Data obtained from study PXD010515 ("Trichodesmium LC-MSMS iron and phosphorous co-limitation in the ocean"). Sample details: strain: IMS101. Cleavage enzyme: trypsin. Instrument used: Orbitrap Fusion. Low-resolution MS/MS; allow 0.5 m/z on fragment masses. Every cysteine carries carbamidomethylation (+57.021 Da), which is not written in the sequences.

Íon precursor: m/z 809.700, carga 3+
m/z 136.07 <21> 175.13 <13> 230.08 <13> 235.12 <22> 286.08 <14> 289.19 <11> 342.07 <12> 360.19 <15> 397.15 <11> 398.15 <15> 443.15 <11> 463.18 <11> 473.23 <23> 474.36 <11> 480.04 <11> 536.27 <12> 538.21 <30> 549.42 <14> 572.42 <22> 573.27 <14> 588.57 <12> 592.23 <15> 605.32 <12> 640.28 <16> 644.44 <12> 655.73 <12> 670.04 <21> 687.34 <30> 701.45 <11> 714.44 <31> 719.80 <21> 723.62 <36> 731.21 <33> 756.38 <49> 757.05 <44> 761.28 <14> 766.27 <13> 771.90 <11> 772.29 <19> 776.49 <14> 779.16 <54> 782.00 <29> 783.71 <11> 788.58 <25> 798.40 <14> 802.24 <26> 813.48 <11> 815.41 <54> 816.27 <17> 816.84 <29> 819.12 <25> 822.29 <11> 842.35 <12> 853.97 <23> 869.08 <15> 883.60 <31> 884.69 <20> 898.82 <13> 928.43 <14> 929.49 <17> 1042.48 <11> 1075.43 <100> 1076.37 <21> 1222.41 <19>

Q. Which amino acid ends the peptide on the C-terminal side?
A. Arginine (R)

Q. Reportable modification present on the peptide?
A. Yes, the peptide carries oxidation on M3 and oxidation on M12.

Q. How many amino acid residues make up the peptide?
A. Number of residues: 21.

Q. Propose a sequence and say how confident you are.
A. {"VWM(ox)TGSGTQCNM(ox)NINEVIANR": "confident"}

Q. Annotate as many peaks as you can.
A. 175.13 = y1; 289.19 = y2; 360.19 = y3; 473.23 = y4; 572.42 = y5; 701.45 = y6; 815.41 = y7; 1042.48 = y9; 286.08 = b2; 928.43 = y8 or b16 2+; 816.27 = y7 13C